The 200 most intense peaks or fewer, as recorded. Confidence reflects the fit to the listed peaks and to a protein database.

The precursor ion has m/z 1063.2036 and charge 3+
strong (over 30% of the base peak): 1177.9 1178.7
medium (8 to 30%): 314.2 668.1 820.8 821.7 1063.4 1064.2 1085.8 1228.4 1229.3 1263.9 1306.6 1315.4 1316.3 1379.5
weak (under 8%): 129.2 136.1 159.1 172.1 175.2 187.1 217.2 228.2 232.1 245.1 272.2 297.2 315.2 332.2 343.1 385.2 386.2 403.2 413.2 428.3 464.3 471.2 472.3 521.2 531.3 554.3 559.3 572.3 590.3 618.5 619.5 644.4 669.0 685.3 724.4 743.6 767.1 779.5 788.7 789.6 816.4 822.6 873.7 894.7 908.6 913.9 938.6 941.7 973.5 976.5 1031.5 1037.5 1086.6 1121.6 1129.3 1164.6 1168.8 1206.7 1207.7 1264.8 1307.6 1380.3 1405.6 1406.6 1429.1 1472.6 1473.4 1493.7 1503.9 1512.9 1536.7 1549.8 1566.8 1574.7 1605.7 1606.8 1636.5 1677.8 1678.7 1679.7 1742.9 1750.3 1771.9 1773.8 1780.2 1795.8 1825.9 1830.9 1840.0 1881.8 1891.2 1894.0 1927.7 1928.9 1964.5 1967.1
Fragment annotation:
- 428.3: y(3) +RPR
- 464.3: y(8)^2+
- 521.2: y(9)^2+ +N
- 619.5: y(11)^2+ +PV
- 668.1: y(12)^2+ +P
- 767.1: y(14)^2+ +PT
- 894.7: y(17)^2+ +PAS
- 1085.8: y(21)^2+
- 724.4: y(21)^3+
- 1129.3: y(22)^2+ +S
- 1177.9: y(23)^2+ +P
- 1228.4: y(24)^2+ +T
- 1263.9: y(25)^2+ +A
- 1315.4: y(26)^2+ +C
- 1379.5: y(27)^2+ +Q
- 245.1: b(2) +ML
- 332.2: b(3) +S
- 559.3: b(5) +VQ
- 1168.8: y(23)-18^2+
- 314.2: b(3)-18
- 413.2: b(4)-18
- 816.4: b(8)-18
- 217.2: a(2)
- 1306.6: y(26)-18^2+ or y(26)-17^2+
Shortlist:
  MLSVQCATPSPPTSPASPTPPVNPLSSDRPR (prob. 0.99)
Calculated monoisotopic mass: 3186.5802 Da | Matched intensity: 52% | Bond coverage: 16 of 30 | Protein's organism: Mus musculus | Measured neutral mass: 3186.589 Da | Residues the ladder does not order: M1-L2, P11-S14, P15-S17, P18-T19, P21-V22, P24-D28, R29-R31

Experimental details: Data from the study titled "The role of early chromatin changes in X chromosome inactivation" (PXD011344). In terms of species, the sample is from Mus musculus. Sample details: strain: TX1072 female embryonic stem cell line or derived clone; material: embryonic stem cell nuclear extract; extract: anti-FLAG immunoprecipitation, on-bead digest. The sample was digested using trypsin. Peptides were fragmented with HCD and the spectra were recorded on Orbitrap Fusion. Fragment m/z values are accurate only to about 0.5.